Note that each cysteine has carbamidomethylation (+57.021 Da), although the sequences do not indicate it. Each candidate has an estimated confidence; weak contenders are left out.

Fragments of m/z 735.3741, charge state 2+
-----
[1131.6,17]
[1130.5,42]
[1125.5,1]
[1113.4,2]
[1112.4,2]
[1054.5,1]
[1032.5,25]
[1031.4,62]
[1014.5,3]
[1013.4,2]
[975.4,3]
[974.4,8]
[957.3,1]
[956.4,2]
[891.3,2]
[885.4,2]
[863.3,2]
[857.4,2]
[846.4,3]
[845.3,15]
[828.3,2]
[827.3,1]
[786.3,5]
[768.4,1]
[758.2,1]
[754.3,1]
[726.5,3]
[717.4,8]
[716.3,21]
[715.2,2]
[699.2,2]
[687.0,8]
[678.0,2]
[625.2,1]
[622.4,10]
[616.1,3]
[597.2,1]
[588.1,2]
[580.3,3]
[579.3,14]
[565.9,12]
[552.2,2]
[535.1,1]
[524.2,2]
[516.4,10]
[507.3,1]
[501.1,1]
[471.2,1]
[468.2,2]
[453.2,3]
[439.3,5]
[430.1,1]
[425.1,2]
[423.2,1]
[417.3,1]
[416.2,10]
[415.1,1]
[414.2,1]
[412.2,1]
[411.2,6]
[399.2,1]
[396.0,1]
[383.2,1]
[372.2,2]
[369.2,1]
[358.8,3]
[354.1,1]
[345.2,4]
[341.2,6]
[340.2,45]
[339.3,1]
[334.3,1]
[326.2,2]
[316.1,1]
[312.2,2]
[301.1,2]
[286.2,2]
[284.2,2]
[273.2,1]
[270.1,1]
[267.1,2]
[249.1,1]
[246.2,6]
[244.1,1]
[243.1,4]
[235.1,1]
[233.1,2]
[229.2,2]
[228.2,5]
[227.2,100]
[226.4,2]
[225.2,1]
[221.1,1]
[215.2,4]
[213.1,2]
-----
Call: PEIVGEEHYAVAR (prob. 0.99)
Elemental formula: C65H100N18O21
Calculated mass: 1468.7310 Da
Precursor mass error: +1.8 ppm
Backbone bonds with an ion: 11 of 12
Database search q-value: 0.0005
Source protein: ATP synthase subunit beta (atpD, P37809)
Location: 356-368
Taxon: Bacillus subtilis
Neutral mass: 1468.734 Da
Residues the ladder does not order: A12-R13
Fragment annotation: b2 227.2, y9 1031.4, b3 340.2, y10 1130.5, y9 isotope 1032.5, y6 716.3, y10 isotope 1131.6, y7 845.3, y5 579.3, y10++ 565.9, y4 416.2, y9++ 516.4, y11++ 622.4, y8 974.4, y12++ 687.0, y6 isotope 717.4, y2 246.2, a4 411.2, b4 439.3, y3 345.2, y7 isotope 846.4, y8 isotope 975.4, y6++ 358.8, y9-NH3 1014.5, y5 isotope 580.3, a3 312.2, y9-H2O 1013.4, y4 isotope 417.3

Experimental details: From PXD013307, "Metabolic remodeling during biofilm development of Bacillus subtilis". Organism of origin: Bacillus subtilis subsp. subtilis NCIB 3610 = ATCC 6051 = DSM 10. Sample details: strain: NCIB 3610; material: pellicle biofilm cells; time: 32 h. Proteins were digested with trypsin. Acquired with HCD fragmentation. Fragments were measured at unit resolution, so match them within 0.5 m/z.